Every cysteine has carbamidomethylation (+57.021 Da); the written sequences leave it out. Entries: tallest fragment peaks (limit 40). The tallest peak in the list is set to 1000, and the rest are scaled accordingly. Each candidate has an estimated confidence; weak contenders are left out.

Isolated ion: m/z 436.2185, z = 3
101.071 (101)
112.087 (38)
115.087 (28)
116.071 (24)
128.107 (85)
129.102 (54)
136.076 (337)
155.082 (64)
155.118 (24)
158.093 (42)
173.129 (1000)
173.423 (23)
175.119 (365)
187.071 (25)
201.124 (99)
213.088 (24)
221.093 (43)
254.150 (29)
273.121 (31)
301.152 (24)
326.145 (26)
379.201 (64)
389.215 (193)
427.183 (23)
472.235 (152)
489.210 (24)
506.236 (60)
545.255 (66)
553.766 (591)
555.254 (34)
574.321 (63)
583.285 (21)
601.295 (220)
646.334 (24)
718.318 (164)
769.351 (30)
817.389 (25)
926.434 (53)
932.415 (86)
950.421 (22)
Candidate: TVYGERPDVDR
ID confidence: 99%
Lower-ranked matches: none
Elemental formula: C55H87N17O20
Monoisotopic mass: 1305.6313 Da
Share of listed intensity explained: 79%
Bond coverage: 6 of 10
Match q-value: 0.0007
Observed mass: 1305.634 Da
Assigned peaks: 173.129 is a2, 553.766 is y9^2, 175.119 is y1, 136.076 is immonium Y, 601.295 is y5, 389.215 is y3, 472.235 is y8^2, 201.124 is b2, 545.255 is y9-NH3^2, 379.201 is y6^2, 506.236 is internal YGER, 926.434 is y8-NH3, 221.093 is internal YG, 158.093 is y1-NH3, 112.087 is immonium R-NH3, 273.121 is y2-NH3, 187.071 is internal GE, 213.088 is internal PD, 301.152 is y5^2, 427.183 is internal PDVD, 583.285 is y5-H2O

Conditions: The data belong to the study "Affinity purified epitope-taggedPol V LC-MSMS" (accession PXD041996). Origin (species): Arabidopsis thaliana. The digest was prepared with trypsin. Fragmentation was carried out by HCD, with Q Exactive as the instrument.